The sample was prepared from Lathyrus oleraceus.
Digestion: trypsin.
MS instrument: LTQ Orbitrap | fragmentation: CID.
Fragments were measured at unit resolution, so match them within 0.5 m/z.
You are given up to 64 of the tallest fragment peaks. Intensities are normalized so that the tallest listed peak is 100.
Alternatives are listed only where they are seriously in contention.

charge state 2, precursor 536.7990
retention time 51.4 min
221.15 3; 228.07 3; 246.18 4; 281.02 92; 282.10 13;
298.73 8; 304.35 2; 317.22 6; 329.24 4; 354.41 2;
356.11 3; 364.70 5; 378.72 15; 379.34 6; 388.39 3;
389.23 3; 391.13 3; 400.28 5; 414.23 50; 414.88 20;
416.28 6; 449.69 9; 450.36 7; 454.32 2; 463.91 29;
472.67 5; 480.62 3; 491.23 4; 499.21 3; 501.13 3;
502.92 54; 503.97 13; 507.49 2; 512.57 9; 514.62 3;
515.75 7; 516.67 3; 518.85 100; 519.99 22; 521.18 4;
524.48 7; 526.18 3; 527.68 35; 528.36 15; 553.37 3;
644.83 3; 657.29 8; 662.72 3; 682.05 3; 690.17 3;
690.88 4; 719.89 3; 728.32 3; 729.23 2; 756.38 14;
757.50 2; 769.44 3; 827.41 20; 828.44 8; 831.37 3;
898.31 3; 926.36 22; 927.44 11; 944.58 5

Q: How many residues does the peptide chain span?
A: It contains 9 residues.

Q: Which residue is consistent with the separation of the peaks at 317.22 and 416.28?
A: The match is valine (V): gap 99.06, residue mass 99.07.

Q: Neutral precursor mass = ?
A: Multiplying (m/z − 1.00728) by 2 gives a neutral mass of 1071.583 Da.

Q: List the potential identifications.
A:
1. FRSEHVAVK	0.99

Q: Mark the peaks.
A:
b7^2+: 414.23
precursor-18^2+: 527.68
b8: 926.36
b7: 827.41
b6^2+: 378.72
b6: 756.38
b8 13C: 927.44
b7 13C: 828.44
b5: 657.29
y4: 416.28
y3: 317.22
y2: 246.18
a6: 728.32
y7: 769.44
b3: 391.13
y5: 553.37
b6 13C: 757.50